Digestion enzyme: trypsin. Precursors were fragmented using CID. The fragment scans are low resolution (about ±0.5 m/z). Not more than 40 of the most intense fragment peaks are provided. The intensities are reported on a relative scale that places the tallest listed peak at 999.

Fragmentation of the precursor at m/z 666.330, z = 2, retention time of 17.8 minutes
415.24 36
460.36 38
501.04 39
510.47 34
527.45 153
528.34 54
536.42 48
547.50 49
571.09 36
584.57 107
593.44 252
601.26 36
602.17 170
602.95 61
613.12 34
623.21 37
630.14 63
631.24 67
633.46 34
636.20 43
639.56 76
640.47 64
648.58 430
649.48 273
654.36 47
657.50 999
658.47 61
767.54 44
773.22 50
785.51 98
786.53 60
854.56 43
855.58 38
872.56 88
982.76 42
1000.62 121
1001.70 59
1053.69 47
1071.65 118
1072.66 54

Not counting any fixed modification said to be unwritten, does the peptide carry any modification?
No, none.

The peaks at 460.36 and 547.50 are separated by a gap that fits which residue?
The gap is 87.14, which matches serine (S), residue mass 87.03.

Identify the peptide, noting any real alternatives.
EREIEQSKANQ - 0.99

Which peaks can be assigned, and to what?
mz,ion
415.24,b(3)
460.36,y(4)
510.47,b(4)-H2O
527.45,b(9)-H2O++
547.50,y(5)
584.57,b(10)-H2O++
602.17,y(10)++
639.56,b(5)-H2O
657.50,prec-H2O++
767.54,b(6)-H2O
785.51,b(6)
854.56,b(7)-H2O
872.56,b(7)
982.76,b(8)-H2O
1000.62,b(8)
1001.70,b(8) isotope
1053.69,b(9)-H2O
1071.65,b(9)
1072.66,b(9) isotope

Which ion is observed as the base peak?
The peak at m/z 657.50 comes from prec-H2O++, that is, the whole peptide after loss of water.

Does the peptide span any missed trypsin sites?
Number missed: 2, directly after R2 and K8.

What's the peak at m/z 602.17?
m/z 602.17 = y(10)++; the last 10 residues (REIEQSKANQ), charge 2+.